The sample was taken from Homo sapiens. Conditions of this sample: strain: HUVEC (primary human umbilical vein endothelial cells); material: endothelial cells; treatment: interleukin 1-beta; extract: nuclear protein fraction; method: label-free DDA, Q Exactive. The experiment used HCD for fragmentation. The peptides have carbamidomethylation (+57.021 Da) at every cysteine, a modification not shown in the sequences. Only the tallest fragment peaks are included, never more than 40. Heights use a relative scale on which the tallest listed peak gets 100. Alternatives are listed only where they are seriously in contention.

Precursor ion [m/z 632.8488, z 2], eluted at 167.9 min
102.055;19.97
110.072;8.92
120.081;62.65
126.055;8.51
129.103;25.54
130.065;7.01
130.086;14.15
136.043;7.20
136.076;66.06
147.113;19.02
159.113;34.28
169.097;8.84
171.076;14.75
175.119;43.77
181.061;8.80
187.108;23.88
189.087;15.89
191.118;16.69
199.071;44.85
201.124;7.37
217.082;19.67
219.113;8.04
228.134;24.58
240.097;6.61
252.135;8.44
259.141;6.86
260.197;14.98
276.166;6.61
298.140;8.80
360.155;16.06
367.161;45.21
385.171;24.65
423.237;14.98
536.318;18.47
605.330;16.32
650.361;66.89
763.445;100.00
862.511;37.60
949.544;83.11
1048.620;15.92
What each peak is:
y6+ 763.445
y8+ 949.544
y5+ 650.361
immonium F 120.081
b2-H2O+ 199.071
y1+ 175.119
y7+ 862.511
int SV-CO 159.113
b4-H2O+ 385.171
int LN 228.134
int SV 187.108
a1+ 102.055
b2+ 217.082
y4+ 536.318
y9+ 1048.620
a2+ 189.087
y3+ 423.237
int SV-H2O 169.097
b3-H2O+ 298.140
y2-NH3+ 259.141
y2+ 276.166
Assignment: ESVSVLNLFTR (99%)
Chemical formula: C56H93N15O18
Theoretical neutral mass: 1263.6823 Da
Precursor error: +0.6 ppm
Protein match: Fizzy-related protein homolog (FZR1, Q9UM11)
Taxon: Homo sapiens
Residues the ladder does not order: E1-S2